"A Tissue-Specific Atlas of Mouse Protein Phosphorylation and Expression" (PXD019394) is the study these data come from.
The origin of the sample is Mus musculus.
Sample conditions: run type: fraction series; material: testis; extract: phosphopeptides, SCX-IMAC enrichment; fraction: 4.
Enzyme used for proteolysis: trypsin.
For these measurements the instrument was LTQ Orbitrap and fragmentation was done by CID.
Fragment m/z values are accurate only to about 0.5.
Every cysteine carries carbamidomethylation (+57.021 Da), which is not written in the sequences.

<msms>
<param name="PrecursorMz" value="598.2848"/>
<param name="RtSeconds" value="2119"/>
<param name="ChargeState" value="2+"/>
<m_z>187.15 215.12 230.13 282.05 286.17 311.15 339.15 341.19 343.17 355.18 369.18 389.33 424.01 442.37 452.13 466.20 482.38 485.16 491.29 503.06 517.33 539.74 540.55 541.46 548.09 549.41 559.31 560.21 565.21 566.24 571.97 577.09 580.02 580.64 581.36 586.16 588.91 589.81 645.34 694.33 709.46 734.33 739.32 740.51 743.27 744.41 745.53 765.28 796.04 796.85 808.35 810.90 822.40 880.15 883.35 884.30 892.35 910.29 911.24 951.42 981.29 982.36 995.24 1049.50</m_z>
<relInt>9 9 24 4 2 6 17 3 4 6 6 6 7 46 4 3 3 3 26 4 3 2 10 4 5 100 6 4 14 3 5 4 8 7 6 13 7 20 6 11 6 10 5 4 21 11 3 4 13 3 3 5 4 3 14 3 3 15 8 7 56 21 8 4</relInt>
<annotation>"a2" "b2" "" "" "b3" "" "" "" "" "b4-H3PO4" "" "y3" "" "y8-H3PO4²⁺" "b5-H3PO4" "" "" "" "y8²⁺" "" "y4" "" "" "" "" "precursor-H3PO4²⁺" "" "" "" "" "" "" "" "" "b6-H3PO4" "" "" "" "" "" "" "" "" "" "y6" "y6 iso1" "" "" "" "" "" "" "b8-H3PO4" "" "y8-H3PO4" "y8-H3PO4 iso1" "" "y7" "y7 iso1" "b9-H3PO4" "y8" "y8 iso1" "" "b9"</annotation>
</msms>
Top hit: TLAS(ph)PEQLEK (prob. 99%)
Modified residues: phosphorylation on S4; Formula: C48H83N12O21P; Monoisotopic mass: 1194.5533 Da; Explained intensity: 57%; Bonds covered: 6 of 9